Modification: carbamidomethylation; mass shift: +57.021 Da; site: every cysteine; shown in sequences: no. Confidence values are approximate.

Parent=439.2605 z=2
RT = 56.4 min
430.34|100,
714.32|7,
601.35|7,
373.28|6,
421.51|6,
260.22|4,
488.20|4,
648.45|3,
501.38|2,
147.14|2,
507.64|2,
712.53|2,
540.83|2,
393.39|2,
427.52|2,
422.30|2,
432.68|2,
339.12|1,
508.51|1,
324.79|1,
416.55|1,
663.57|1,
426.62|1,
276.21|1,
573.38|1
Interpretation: QTFQILK
Chance of being right: 0.99
Formula: C41H68N10O11 | Theoretical neutral mass: 876.5069 Da | Intensity explained: 83% | Bonds covered: 5 of 6 | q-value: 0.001 | From protein: Phosphate acyltransferase (plsX, P71018) | Location: 191-197 | Organism: Bacillus subtilis | Measured neutral mass: 876.506 Da | Residues whose order the peaks leave open: Q1-T2
Ion assignments: {"147.14": "y1", "260.22": "y2", "373.28": "y3", "430.34": "precursor-H2O(2+)", "488.20": "b4-NH3", "501.38": "y4", "601.35": "b5-NH3", "648.45": "y5", "714.32": "b6-NH3"}

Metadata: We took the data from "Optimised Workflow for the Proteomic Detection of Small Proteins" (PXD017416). This sample is of Bacillus subtilis subsp. subtilis str. 168 origin. Sample details: strain: 168 trp+; material: cells; extract: trypsin digest; method: LTQ Orbitrap Elite, CID. Proteolysis: trypsin. Fragmentation type: CID. Low-resolution MS/MS; allow 0.5 m/z on fragment masses.